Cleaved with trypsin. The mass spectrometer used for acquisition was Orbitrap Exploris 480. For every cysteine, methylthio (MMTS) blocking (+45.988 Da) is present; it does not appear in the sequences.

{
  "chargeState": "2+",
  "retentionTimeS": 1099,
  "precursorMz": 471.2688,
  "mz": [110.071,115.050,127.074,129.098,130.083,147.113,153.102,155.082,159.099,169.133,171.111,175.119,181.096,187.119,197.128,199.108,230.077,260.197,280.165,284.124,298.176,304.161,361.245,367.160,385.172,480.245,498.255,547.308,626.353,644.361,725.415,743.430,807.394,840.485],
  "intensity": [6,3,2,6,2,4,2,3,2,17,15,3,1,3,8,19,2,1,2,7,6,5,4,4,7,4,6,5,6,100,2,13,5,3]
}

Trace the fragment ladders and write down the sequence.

Precursor at m/z 471.2688 and 2+, hence neutral mass 940.523 Da.

y ions in order from the C-terminus, measured from water plus a proton (19.018):
y1 147.113: +128.095 = K
y2 260.197: +113.084 = L/I
y3 361.245: +101.048 = T
y(n) 547.308: +186.063 = a gap that could be W, or A + D, or E + G
y(n) 644.361: +97.053 = P
y(n) 743.430: +99.069 = V
y(n) 840.485: +97.055 = P
Subtract the last y ion from the whole peptide (MH+): 101.05 = T

b ions in order from the N-terminus, measured from a proton (1.007):
b2 199.108: +198.101 = a gap that could be P + T
b3 298.176: +99.068 = V

Sequence with mass gaps: TPVP<gap 186.063>TLK. L is written for L/I.

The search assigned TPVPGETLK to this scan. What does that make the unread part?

Gap 186.063 -> GE (186.064)
The whole peptide comes to 940.523 Da, against 940.523 measured.

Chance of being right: 99%
Annotated peaks: 644.361 = y6, 199.108 = b2, 169.133 = PV-CO internal, 171.111 = a2, 743.430 = y7, 197.128 = PV internal, 385.172 = PGET internal, 284.124 = PGE internal, 626.353 = y6-H2O, 298.176 = b3, 498.255 = PGETL internal, 547.308 = y5, 147.113 = y1, 480.245 = PVPGE internal, 361.245 = y3, 840.485 = y8, 155.082 = PG internal, 280.165 = b3-H2O, 725.415 = y7-H2O, 181.096 = b2-H2O, 260.197 = y2